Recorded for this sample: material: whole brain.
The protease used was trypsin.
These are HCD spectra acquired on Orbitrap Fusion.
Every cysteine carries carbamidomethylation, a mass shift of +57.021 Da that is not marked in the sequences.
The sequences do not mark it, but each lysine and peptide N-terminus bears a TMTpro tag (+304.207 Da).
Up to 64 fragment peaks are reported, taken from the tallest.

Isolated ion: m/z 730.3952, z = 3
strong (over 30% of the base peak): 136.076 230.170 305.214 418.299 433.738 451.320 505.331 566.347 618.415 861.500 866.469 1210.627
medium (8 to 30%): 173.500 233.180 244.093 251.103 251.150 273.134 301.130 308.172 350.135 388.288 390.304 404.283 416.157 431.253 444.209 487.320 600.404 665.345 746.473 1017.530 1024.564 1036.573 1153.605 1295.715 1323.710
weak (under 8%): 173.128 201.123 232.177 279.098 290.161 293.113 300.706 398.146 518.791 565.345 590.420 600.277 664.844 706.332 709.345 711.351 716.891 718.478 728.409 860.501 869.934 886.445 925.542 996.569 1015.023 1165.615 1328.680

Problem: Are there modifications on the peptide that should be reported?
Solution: No.

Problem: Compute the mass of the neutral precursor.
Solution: Evaluating 3 × (m/z − 1.00728) gives 2188.164 Da.

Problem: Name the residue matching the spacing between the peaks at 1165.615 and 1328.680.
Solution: The observed gap, 163.065, agrees with the residue mass of tyrosine (Y), 163.063.

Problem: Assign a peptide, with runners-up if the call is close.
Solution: ISLQDYEGLHYDK
ID confidence: 99%

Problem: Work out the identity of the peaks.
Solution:
mz,ion
861.500,b5+
566.347,y2+
451.320,y1+
433.738,y4++
418.299,b1+
136.076,Y immonium
1210.627,b8+
505.331,b2+
866.469,y4+
618.415,b3+
305.214,whole tag
746.473,b4+
390.304,a1+
1323.710,b9+
301.130,internal-HY
273.134,internal-HY-CO
1024.564,b6+
1153.605,b7+
1036.573,y6+
251.103,internal-DY-CO
244.093,internal-QD
308.172,internal-GLH
487.320,b2-H2O+
600.404,b3-H2O+
350.135,internal-YEG
251.150,internal-LH
444.209,internal-SLQD
1295.715,a9+
665.345,y8++ 13C
416.157,internal-HYD
518.791,y6++
869.934,b12++
293.113,internal-YE
996.569,a6+
590.420,a3+
1165.615,y7+
664.844,y8++
886.445,y12++
279.098,internal-DY
173.128,internal-SL-CO
1328.680,y8+
201.123,internal-SL
718.478,a4+

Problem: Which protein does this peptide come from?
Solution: Diacylglycerol kinase iota (Dgki, F1MAB7), residues 726 to 738 (other genes whose proteins hold it: 1).

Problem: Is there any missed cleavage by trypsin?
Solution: No, none.

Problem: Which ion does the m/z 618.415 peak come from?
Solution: m/z 618.415: b3+, the first 3 residues (ISL), charge 1+.